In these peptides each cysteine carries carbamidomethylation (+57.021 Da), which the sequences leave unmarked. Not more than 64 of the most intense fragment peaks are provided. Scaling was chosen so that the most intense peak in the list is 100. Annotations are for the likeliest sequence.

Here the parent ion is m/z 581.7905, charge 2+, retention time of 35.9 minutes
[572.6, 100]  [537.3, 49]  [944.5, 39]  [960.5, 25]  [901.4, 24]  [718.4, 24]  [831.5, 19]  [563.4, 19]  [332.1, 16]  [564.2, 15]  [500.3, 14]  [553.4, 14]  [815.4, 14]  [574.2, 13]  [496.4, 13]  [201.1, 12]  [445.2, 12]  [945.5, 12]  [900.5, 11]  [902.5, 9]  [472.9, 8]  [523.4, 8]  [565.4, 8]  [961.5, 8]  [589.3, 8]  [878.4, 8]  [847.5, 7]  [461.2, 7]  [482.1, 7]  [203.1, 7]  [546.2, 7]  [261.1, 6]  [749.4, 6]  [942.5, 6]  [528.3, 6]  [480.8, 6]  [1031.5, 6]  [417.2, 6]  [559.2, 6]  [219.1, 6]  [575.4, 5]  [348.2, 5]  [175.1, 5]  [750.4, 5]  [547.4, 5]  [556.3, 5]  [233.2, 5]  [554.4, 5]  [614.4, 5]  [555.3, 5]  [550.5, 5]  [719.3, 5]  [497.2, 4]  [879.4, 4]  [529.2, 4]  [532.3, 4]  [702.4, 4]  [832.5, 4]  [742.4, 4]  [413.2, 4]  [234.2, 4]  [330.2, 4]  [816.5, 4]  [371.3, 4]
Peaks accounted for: [(219.1, "y2"), (348.2, "y3"), (461.2, "y4"), (589.3, "y5"), (718.4, "y6"), (831.5, "y7"), (960.5, "y8"), (480.8, "y8²⁺"), (1031.5, "y9"), (203.1, "b2"), (332.1, "b3"), (445.2, "b4"), (574.2, "b5"), (702.4, "b6"), (815.4, "b7"), (944.5, "b8"), (472.9, "b8²⁺"), (537.3, "b9²⁺"), (201.1, "y2-H2O"), (330.2, "y3-H2O"), (942.5, "y8-H2O"), (556.3, "b5-H2O"), (175.1, "a2"), (417.2, "a4"), (546.2, "a5"), (572.6, "precursor-H2O²⁺"), (575.4, "b5 13C"), (719.3, "y6 13C"), (816.5, "b7 13C"), (832.5, "y7 13C"), (945.5, "b8 13C"), (961.5, "y8 13C")]
Candidate: MAELEKLEEA
ID confidence: 99%
Theoretical neutral mass: 1161.5587 Da
Precursor error: +6.6 ppm
Matched intensity: 64%
Bond coverage: 9 of 9
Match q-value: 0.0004
Measured neutral mass: 1161.566 Da

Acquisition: Sample details: run type: standard; material: synthetic tryptic peptide pool. How were the spectra acquired? On Orbitrap Fusion ETD, using CID. Fragment tolerance: 0.5 m/z. Material: synthetic peptides.